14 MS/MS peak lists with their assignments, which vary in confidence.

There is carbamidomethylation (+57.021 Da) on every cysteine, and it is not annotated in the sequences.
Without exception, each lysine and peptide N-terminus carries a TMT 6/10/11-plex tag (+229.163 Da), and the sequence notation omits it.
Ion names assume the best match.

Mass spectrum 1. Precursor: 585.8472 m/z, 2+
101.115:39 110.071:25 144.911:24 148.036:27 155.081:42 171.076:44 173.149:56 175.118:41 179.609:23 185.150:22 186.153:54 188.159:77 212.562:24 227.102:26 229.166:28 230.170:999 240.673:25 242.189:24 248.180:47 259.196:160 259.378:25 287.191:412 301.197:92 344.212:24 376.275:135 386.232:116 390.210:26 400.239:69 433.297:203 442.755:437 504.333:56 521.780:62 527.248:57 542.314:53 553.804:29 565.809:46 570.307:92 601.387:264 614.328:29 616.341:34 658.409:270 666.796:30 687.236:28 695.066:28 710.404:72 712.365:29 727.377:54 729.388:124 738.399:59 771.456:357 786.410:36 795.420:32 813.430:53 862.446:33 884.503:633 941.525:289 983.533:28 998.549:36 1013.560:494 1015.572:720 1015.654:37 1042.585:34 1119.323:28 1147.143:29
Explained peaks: 376.275 y(1); 433.297 y(2); 504.333 y(3); 601.387 y(4); 301.197 y(4)++; 658.409 y(5); 884.503 y(7); 442.755 y(7)++; 287.191 b(1); 570.307 b(4); 738.399 b(6); 795.420 b(7); 259.196 a(1); 542.314 a(4); 710.404 a(6); 230.170 tag ion
Rank 1: GPEGPAGK
Assignment confidence: 0.45
Also possible: GPEGAPGK, probability 0.30; anything else, probability 0.25
These differ by one swap of neighbours.

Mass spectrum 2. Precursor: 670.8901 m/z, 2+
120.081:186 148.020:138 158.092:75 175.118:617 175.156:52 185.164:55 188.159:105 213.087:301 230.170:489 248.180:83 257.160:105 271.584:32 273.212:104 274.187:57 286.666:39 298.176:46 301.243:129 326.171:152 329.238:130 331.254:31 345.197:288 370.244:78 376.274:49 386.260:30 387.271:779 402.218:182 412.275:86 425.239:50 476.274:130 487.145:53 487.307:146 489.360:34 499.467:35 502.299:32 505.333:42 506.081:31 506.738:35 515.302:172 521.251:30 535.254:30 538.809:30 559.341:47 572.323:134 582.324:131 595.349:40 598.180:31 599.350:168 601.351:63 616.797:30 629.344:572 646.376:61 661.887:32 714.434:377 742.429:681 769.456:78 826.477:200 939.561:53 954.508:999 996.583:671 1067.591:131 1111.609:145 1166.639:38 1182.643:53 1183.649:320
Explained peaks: 175.118 y(1); 274.187 y(2); 387.271 y(3); 502.299 y(4); 599.350 y(5); 769.456 y(7); 826.477 y(8); 939.561 y(9); 996.583 y(10); 345.197 b(1); 402.218 b(2); 515.302 b(3); 572.323 b(4); 629.344 b(5); 742.429 b(6); 954.508 b(8); 1067.591 b(9); 158.092 y(1)-NH3; 257.160 y(2)-NH3; 370.244 y(3)-NH3; 582.324 y(5)-NH3; 487.307 a(3); 601.351 a(5); 714.434 a(6); 661.887 parent-H2O++; 213.087 internal-PD; 326.171 internal-LPD; 425.239 internal-PDIV; 230.170 tag ion
Rank 1: DGLGGLPDIVR
Assignment confidence: 0.99

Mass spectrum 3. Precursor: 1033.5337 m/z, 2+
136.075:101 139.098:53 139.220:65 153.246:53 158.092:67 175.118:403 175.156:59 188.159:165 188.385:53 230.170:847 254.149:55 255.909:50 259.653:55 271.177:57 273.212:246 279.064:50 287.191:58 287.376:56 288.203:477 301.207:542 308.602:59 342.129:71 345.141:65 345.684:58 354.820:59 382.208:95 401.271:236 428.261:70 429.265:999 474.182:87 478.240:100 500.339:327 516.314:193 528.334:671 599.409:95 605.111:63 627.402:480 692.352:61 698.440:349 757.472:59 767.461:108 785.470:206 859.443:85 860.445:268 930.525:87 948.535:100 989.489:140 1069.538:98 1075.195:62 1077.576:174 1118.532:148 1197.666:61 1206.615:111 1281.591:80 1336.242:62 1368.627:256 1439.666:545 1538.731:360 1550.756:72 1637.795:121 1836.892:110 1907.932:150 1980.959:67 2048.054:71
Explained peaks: 175.118 y(1); 288.203 y(2); 516.314 y(4); 860.445 y(7); 989.489 y(8); 1118.532 y(9); 1281.591 y(10); 1368.627 y(11); 1439.666 y(12); 1538.731 y(13); 1637.795 y(14); 301.207 b(1); 429.265 b(2); 528.334 b(3); 627.402 b(4); 698.440 b(5); 785.470 b(6); 948.535 b(7); 1077.576 b(8); 1206.615 b(9); 1550.756 b(12); 158.092 y(1)-NH3; 271.177 y(2)-NH3; 767.461 b(6)-H2O; 930.525 b(7)-H2O; 273.212 a(1); 401.271 a(2); 500.339 a(3); 599.409 a(4); 757.472 a(6); 345.141 internal-ETN; 474.182 internal-EETN; 136.075 imm. Y; 230.170 tag ion
Rank 1: AQVVASYEETNEVEIR
Assignment confidence: 0.99

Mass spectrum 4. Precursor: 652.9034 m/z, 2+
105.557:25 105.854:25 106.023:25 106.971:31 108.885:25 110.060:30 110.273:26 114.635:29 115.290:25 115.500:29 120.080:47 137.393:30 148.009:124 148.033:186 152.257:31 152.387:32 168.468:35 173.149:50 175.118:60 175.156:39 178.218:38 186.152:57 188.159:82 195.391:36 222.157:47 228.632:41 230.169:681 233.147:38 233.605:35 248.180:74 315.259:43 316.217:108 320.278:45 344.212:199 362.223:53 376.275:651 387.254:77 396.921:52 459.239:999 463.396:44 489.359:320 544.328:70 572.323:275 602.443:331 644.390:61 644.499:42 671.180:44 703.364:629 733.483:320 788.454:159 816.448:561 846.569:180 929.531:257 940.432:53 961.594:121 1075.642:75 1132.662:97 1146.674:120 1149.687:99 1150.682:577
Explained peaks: 376.275 y(1); 489.359 y(2); 602.443 y(3); 733.483 y(4); 846.569 y(5); 961.594 y(6); 344.212 b(1); 459.239 b(2); 572.323 b(3); 703.364 b(4); 816.448 b(5); 929.531 b(6); 316.217 a(1); 544.328 a(3); 788.454 a(5); 644.390 parent-NH3++; 230.169 tag ion
Rank 1: NDIMLIK
Assignment confidence: 0.95

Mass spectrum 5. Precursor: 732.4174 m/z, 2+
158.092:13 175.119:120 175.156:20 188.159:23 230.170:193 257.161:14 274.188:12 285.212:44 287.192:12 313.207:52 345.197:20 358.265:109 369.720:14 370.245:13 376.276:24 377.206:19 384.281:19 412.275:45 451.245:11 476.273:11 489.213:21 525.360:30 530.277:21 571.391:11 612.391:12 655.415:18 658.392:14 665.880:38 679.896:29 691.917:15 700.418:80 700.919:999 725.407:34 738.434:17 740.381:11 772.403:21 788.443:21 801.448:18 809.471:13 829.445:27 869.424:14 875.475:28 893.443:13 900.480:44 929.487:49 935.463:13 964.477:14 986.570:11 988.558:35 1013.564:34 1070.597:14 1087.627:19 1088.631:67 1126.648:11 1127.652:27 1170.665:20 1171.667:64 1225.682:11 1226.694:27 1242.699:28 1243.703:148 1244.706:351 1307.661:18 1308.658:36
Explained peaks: 175.119 y(1); 274.188 y(2); 571.391 y(5); 788.443 y(7); 875.475 y(8); 988.558 y(9); 1087.627 y(10); 377.206 b(1); 476.273 b(2); 893.443 b(6); 964.477 b(7); 158.092 y(1)-NH3; 257.161 y(2)-NH3; 370.245 y(3)-NH3; 1070.597 y(10)-NH3; 412.275 b(2)-CH4SO; 525.360 b(3)-CH4SO; 612.391 b(4)-CH4SO; 829.445 b(6)-CH4SO; 900.480 b(7)-CH4SO; 1013.564 b(8)-CH4SO; 1126.648 b(9)-CH4SO; 700.418 parent-CH4SO++; 230.170 tag ion
Rank 1: M[Oxidation]VLSGCAIIVR
Assignment confidence: 0.90

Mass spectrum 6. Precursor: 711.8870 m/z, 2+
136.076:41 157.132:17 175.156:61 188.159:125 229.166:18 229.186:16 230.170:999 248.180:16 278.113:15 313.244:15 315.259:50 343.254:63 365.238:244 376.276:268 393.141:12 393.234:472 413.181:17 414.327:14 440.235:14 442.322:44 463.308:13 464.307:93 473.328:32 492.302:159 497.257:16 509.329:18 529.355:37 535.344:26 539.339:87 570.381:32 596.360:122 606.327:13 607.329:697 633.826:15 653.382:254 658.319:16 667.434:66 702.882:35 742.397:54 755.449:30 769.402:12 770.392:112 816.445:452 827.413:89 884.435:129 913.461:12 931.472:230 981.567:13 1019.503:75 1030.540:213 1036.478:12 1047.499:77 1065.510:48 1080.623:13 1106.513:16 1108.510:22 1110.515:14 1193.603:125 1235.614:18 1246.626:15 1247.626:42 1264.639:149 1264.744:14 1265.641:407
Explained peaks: 376.276 y(1); 539.339 y(2); 596.360 y(3); 653.382 y(4); 816.445 y(5); 931.472 y(6); 1030.540 y(7); 393.234 b(1); 492.302 b(2); 607.329 b(3); 770.392 b(4); 827.413 b(5); 884.435 b(6); 1047.499 b(7); 913.461 y(6)-H2O; 365.238 a(1); 464.307 a(2); 742.397 a(4); 1019.503 a(7); 702.882 parent-H2O++; 278.113 internal-YGG; 393.141 internal-DYGG; 136.076 imm. Y; 230.170 tag ion
Rank 1: YVDYGGYK
Assignment confidence: 0.99

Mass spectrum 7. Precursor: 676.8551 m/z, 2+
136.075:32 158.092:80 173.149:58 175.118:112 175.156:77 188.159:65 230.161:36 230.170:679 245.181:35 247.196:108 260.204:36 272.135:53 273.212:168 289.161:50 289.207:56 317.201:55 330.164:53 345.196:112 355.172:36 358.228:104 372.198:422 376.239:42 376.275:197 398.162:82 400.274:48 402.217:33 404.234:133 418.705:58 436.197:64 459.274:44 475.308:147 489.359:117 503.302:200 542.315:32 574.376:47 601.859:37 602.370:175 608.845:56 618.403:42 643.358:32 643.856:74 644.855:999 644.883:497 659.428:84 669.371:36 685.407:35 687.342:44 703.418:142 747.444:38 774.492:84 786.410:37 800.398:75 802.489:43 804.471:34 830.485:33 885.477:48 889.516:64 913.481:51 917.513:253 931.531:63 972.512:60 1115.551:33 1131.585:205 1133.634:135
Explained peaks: 175.118 y(1); 289.161 y(3); 436.197 y(4); 317.201 b(1); 404.234 b(2); 503.302 b(3); 602.370 b(4); 703.418 b(5); 802.489 b(6); 917.513 b(7); 158.092 y(1)-NH3; 272.135 y(3)-NH3; 372.198 y(4)-CH4SO; 687.342 y(7)-CH4SO; 786.410 y(8)-CH4SO; 885.477 y(9)-CH4SO; 972.512 y(10)-CH4SO; 685.407 b(5)-H2O; 289.207 a(1); 376.239 a(2); 475.308 a(3); 574.376 a(4); 774.492 a(6); 889.516 a(7); 644.855 parent-CH4SO++; 230.170 tag ion
Rank 1: SSVVTVDM[Oxidation]GGR
Assignment confidence: 0.99

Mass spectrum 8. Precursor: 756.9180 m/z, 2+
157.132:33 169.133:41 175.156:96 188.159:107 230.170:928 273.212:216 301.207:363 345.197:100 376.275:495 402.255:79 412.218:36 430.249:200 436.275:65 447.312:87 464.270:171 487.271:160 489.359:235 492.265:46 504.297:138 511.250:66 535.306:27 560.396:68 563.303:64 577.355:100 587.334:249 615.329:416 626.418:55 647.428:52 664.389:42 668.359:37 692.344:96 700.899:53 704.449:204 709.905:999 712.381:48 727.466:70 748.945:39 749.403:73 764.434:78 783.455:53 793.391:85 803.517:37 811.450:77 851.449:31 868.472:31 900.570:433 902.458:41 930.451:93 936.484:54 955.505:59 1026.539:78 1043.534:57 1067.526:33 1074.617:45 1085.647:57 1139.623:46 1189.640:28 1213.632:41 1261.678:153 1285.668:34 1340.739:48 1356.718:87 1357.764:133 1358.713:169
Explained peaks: 376.275 y(1); 447.312 y(2); 764.434 y(5); 936.484 y(7); 301.207 b(1); 464.270 b(2); 577.355 b(3); 749.403 b(5); 273.212 a(1); 436.275 a(2); 230.170 tag ion
Rank 1: AYLGDTSEAK
Assignment confidence: 0.99

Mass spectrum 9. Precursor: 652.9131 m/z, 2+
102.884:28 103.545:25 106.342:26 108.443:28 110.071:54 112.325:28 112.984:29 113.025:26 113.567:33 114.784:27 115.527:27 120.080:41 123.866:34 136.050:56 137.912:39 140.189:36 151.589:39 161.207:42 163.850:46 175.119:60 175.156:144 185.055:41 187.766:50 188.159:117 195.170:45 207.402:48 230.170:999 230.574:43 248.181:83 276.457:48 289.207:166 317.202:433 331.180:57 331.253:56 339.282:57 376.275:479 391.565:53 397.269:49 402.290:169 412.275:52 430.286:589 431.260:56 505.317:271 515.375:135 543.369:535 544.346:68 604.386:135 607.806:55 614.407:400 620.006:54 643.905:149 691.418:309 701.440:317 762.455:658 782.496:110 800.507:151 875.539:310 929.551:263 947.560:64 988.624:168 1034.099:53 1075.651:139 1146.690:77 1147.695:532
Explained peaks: 376.275 y(1); 505.317 y(2); 604.386 y(3); 691.418 y(4); 762.455 y(5); 875.539 y(6); 988.624 y(7); 317.202 b(1); 430.286 b(2); 543.369 b(3); 614.407 b(4); 701.440 b(5); 800.507 b(6); 929.551 b(7); 412.275 b(2)-H2O; 782.496 b(6)-H2O; 289.207 a(1); 402.290 a(2); 515.375 a(3); 643.905 parent-H2O++; 230.170 tag ion
Rank 1: SLIASVEK
Assignment confidence: 0.99

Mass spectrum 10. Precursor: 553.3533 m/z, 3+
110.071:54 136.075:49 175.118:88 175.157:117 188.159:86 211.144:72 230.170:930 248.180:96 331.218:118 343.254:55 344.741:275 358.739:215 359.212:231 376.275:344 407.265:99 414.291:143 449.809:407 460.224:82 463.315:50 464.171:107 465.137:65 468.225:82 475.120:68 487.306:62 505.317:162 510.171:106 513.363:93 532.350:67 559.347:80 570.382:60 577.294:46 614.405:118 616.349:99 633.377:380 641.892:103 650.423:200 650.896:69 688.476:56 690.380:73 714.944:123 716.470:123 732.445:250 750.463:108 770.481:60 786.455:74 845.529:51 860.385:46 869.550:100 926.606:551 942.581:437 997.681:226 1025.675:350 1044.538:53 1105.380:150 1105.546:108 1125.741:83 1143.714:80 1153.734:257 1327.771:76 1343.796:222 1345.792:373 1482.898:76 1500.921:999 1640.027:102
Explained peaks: 376.275 y(1); 505.317 y(2); 633.377 y(3); 732.445 y(4); 845.529 y(5); 942.581 y(6); 650.423 y(7)++; 359.212 b(1); 716.470 b(2); 358.739 b(2)++; 407.265 b(3)++; 926.606 b(4); 1025.675 b(5); 1153.734 b(6); 641.892 b(7)++; 487.306 y(2)-H2O; 616.349 y(3)-NH3; 331.218 a(1); 688.476 a(2); 997.681 a(5); 1125.741 a(6); 230.170 tag ion
Rank 1: EKPLVQEK
Assignment confidence: 0.99

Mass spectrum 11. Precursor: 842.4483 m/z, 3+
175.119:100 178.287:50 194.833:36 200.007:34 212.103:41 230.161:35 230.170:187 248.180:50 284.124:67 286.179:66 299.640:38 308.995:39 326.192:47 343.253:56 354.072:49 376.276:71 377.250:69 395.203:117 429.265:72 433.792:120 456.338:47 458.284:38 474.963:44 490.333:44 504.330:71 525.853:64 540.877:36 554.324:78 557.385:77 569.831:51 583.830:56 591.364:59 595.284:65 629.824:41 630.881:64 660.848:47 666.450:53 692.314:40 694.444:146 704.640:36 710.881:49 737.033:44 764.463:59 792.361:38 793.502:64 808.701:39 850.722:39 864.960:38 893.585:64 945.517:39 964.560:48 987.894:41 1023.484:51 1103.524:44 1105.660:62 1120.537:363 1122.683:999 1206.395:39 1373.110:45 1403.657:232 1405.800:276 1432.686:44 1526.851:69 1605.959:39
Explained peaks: 175.119 y(1); 395.203 y(3); 595.284 y(5); 1023.484 y(9); 1120.537 y(10); 1403.657 y(13); 286.179 b(3)++; 504.330 b(7)++; 1122.683 b(8); 1405.800 b(11); 554.324 b(3)-NH3; 326.192 b(4)-NH3++; 764.463 b(5)-NH3; 1105.660 b(8)-NH3; 284.124 internal-DPA; 230.170 tag ion
Rank 1: GQRPIILDPADPTNNVAEGYR
Assignment confidence: 0.90

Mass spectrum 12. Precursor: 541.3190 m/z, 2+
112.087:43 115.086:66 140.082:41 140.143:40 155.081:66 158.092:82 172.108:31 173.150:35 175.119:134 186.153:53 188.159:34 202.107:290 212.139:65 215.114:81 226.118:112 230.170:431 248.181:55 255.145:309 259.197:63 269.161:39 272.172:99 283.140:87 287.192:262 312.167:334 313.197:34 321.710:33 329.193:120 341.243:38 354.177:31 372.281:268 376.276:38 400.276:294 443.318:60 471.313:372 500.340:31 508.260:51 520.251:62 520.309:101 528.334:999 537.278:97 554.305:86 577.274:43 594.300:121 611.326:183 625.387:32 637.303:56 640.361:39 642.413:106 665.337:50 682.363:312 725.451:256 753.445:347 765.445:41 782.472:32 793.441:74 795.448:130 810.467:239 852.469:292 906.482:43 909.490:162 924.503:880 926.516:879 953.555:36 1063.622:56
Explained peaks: 175.119 y(1); 272.172 y(2); 329.193 y(3); 554.305 y(5); 611.326 y(6); 682.363 y(7); 795.448 y(8); 287.192 b(1); 400.276 b(2); 471.313 b(3); 528.334 b(4); 625.387 b(5); 753.445 b(6); 810.467 b(7); 158.092 y(1)-NH3; 255.145 y(2)-NH3; 312.167 y(3)-NH3; 537.278 y(5)-NH3; 594.300 y(6)-NH3; 665.337 y(7)-NH3; 793.441 b(7)-NH3; 259.197 a(1); 372.281 a(2); 443.318 a(3); 500.340 a(4); 725.451 a(6); 782.472 a(7); 155.081 internal-GP; 226.118 internal-PQ; 283.140 internal-GPQ; 354.177 internal-AGPQ; 112.087 imm. R-NH3; 230.170 tag ion
Rank 1: GIAGPQGPR
Assignment confidence: 0.99

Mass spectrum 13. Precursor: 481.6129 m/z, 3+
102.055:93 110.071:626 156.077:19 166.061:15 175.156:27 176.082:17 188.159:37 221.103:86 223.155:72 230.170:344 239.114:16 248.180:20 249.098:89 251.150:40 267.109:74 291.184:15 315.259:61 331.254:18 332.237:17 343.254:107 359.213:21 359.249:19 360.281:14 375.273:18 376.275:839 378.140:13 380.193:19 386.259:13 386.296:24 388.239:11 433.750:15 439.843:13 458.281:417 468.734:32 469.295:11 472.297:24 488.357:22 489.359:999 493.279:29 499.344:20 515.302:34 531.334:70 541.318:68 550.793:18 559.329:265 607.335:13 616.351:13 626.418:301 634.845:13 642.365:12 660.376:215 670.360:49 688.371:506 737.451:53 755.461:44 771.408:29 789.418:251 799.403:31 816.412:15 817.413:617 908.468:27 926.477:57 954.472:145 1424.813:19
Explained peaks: 376.275 y(1); 489.359 y(2); 626.418 y(3); 755.461 y(4); 493.279 y(6)++; 550.793 y(7)++; 343.254 b(1); 458.281 b(2); 559.329 b(3); 688.371 b(4); 817.413 b(5); 954.472 b(6); 359.249 y(1)-NH3; 737.451 y(4)-H2O; 433.750 y(5)-H2O++; 541.318 b(3)-H2O; 670.360 b(4)-H2O; 799.403 b(5)-H2O; 468.734 b(6)-H2O++; 315.259 a(1); 531.334 a(3); 660.376 a(4); 789.418 a(5); 926.477 a(6); 223.155 internal-HL-CO; 239.114 internal-EH-CO; 249.098 internal-EH-H2O; 251.150 internal-HL; 267.109 internal-EH; 380.193 internal-EHL; 102.055 imm. E; 110.071 imm. H; 230.170 tag ion
Rank 1: LDTEEHLK
Assignment confidence: 0.99

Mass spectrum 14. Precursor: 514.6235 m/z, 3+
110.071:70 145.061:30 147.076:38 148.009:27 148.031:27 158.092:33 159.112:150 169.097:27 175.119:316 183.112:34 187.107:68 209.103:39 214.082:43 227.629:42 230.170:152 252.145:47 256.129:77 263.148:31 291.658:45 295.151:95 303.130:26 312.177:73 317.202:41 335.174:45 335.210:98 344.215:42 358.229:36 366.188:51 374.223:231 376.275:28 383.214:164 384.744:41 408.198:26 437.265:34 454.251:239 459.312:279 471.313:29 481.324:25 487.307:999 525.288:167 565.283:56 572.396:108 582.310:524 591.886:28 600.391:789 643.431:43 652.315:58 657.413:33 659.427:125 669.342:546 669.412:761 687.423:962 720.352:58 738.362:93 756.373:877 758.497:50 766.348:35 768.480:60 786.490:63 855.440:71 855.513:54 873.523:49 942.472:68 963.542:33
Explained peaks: 175.119 y(1); 312.177 y(2); 383.214 y(3); 454.251 y(4); 227.629 y(4)++; 525.288 y(5); 263.148 y(5)++; 582.310 y(6); 291.658 y(6)++; 669.342 y(7); 335.174 y(7)++; 756.373 y(8); 855.440 y(9); 942.472 y(10); 317.202 b(1); 374.223 b(2); 487.307 b(3); 600.391 b(4); 687.423 b(5); 786.490 b(6); 873.523 b(7); 158.092 y(1)-NH3; 295.151 y(2)-NH3; 366.188 y(3)-NH3; 565.283 y(6)-NH3; 652.315 y(7)-NH3; 738.362 y(8)-H2O; 669.412 b(5)-H2O; 768.480 b(6)-H2O; 855.513 b(7)-H2O; 459.312 a(3); 572.396 a(4); 659.427 a(5); 758.497 a(6); 145.061 internal-SG; 159.112 internal-SV-CO; 169.097 internal-SV-H2O; 187.107 internal-SV; 209.103 internal-AH; 303.130 internal-SSGA; 110.071 imm. H; 230.170 tag ion
Rank 1: SGLLSVSSGAAAHR
Assignment confidence: 0.99

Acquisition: The analysed material came from Mus musculus. The peptides come from proteins digested with trypsin. Instrument used: Orbitrap Fusion Lumos.